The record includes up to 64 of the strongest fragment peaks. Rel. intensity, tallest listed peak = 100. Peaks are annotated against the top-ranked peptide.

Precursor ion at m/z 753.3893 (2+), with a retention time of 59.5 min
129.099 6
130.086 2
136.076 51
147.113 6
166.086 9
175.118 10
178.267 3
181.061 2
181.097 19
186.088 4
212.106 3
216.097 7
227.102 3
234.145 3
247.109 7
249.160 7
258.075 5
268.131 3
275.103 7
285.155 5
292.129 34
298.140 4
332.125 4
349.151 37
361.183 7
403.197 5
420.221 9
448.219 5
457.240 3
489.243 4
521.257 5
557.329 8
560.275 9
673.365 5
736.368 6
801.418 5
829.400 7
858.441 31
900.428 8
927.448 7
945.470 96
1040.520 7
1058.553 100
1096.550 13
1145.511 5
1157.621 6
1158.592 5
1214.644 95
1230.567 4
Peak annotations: y10 (1058.553); y9 (945.470); y12 (1214.644); immonium Y (136.076); b3 (349.151); b2 (292.129); y8 (858.441); y1 (175.118); y5 (560.275); a4 (420.221); b2-17 (275.103); y9-18 (927.448); y3 (361.183); y11 (1157.621); b4 (448.219); int QGV (285.155); y7 (801.418); y6 (673.365); y4 (489.243); b3-17 (332.125); int QG (186.088)
Peptide: YQGVISGQLAQGER 99%
Modifications: none
Formula: C64H104N20O22
Monoisotopic mass: 1504.7634 Da
Mass error: +0.4 ppm
Intensity explained: 76%
Cleavages seen: 11 of 13
Precursor neutral mass: 1504.764 Da

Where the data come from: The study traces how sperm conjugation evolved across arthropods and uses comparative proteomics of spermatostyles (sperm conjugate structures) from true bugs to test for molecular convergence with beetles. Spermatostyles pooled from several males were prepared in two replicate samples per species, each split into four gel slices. Conditions of this sample: organism: Cuerna striata; material: spermatostyles (pooled from several males); extract: SDS-PAGE gel slice, in-gel tryptic digest; fraction: gel slice 3. The digest was prepared with trypsin. Instrument | Orbitrap Fusion Lumos.